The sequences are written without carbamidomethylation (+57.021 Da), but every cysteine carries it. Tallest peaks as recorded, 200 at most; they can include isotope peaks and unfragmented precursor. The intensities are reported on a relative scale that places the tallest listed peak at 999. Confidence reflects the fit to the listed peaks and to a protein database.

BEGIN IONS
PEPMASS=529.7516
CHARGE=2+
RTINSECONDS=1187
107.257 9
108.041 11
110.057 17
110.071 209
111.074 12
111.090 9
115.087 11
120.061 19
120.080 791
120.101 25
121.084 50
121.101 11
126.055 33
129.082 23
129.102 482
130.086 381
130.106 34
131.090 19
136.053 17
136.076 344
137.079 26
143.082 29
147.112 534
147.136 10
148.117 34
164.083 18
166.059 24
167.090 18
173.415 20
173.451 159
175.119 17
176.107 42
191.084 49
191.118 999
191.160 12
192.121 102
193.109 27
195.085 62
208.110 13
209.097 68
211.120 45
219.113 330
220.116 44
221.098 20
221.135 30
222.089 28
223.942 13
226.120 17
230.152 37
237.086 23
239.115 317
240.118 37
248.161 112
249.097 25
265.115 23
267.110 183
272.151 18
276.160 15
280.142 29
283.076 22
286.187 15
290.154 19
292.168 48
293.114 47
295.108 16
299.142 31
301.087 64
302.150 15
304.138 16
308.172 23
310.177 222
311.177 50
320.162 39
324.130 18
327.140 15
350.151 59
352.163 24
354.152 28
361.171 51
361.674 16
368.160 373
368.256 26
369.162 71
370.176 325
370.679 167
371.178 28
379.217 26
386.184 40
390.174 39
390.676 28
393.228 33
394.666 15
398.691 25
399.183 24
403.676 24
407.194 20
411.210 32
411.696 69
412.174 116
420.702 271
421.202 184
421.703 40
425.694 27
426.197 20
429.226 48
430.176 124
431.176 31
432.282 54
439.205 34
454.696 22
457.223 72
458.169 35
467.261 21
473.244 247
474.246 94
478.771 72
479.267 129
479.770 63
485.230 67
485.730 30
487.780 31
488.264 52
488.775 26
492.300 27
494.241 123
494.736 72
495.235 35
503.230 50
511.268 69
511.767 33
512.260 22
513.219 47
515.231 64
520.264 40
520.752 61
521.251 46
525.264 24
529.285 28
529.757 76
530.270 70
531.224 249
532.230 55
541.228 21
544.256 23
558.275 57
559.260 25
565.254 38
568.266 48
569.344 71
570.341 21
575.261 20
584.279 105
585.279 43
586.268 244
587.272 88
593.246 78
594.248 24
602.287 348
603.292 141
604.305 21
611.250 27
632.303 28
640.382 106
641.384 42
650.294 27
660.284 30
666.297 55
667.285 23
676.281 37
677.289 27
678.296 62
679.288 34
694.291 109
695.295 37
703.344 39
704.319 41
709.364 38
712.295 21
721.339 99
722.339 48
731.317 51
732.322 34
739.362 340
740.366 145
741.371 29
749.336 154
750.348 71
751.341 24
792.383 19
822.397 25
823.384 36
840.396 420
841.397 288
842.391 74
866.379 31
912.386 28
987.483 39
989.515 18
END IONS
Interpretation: AFTHEYYK
How sure: confident
Theoretical neutral mass: 1057.4869 Da
Matched intensity: 68%
Bond coverage: 7 of 7
From protein: Multifunctional fusion protein (msrB, D5RDT2)
Residues: 378-385
Explained peaks: imm H (110.071); imm H iso1 (111.074); imm F (120.080); imm F iso1 (121.084); y1-H2O (129.102); y1-NH3 (130.086); y1-H2O iso1 (130.106); y1-NH3 iso1 (131.090); imm Y (136.076); imm Y iso1 (137.079); y1 (147.112); y1 iso1 (148.117); a2 (191.118); a2 iso1 (192.121); internal TH-CO (211.120); b2 (219.113); b2 iso1 (220.116); internal TH (239.115); internal TH iso1 (240.118); internal HE (267.110); a3 (292.168); internal EY (293.114); b3-H2O (302.150); y2 (310.177); b3 (320.162); internal THE-H2O (350.151); y5-H2O++ (361.171); y5-H2O++ iso1 (361.674); internal THE (368.160); internal THE iso1 (369.162); y5++ (370.176); y5++ iso1 (370.679); y5++ iso2 (371.178); internal FTH (386.184); y6-H2O++ (411.696); y6++ (420.702); y6++ iso1 (421.202); y6++ iso2 (421.703); a4 (429.226); internal HEY (430.176); internal HEY iso1 (431.176); b4-H2O (439.205); b4 (457.223); y3 (473.244); y3 iso1 (474.246); y7-H2O++ (485.230); y7-H2O++ iso1 (485.730); y7++ (494.241); internal FTHE (515.231); precursor-H2O++ (520.752); precursor-H2O++ iso1 (521.251); precursor++ (529.757); internal THEY (531.224); internal THEY iso1 (532.230); a5 (558.275); b5-H2O (568.266); y4-H2O (584.279); y4-H2O iso1 (585.279); b5 (586.268); b5 iso1 (587.272); y4 (602.287); y4 iso1 (603.292); y5-H2O (721.339); y5-H2O iso1 (722.339); b6-H2O (731.317); b6-H2O iso1 (732.322); b6 (749.336); y6-H2O (822.397); y6 (840.396); y6 iso1 (841.397); b7 (912.386)

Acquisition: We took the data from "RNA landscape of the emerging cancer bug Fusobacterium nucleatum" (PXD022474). The biological material was derived from Fusobacterium nucleatum subsp. nucleatum ATCC 23726. Recorded for this sample: strain: ATCC 23726. Protease used: trypsin. Measured on Orbitrap Fusion (HCD).